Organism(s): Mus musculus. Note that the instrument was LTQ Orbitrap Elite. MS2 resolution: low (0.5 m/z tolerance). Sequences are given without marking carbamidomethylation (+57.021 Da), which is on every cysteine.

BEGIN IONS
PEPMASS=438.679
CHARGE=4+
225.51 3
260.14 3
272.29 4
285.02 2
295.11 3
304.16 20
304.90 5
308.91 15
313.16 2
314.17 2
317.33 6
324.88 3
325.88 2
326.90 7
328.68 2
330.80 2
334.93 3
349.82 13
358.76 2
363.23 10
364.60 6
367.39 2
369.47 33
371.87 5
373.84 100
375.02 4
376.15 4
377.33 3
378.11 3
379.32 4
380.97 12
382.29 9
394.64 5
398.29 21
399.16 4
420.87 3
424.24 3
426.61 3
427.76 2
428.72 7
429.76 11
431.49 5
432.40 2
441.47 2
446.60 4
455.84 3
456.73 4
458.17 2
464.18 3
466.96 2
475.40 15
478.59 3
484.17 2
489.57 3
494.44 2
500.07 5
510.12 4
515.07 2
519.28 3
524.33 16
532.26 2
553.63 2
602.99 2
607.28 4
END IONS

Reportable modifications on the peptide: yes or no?
Yes. On the peptide: phosphorylation on S4, phosphorylation on S8 and oxidation on M10.

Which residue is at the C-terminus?
R, arginine.

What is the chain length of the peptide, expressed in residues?
13 residues in total.

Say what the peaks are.
y5²⁺ = 304.16; y3 = 363.23; b8-H3PO4²⁺ = 524.33; y5 = 607.28

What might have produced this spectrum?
{"RRHS(ph)HSHS(ph)PM(ox)STR": 0.85, "RRHS(ph)HS(ph)HSPM(ox)STR": 0.05}

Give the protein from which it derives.
Transformer-2 protein homolog beta (Tra2b, P62996), residues 92 to 104.

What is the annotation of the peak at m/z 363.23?
It is y3 at m/z 363.23: the last 3 residues (STR), charge 1+.

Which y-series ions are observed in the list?
y3 and y5.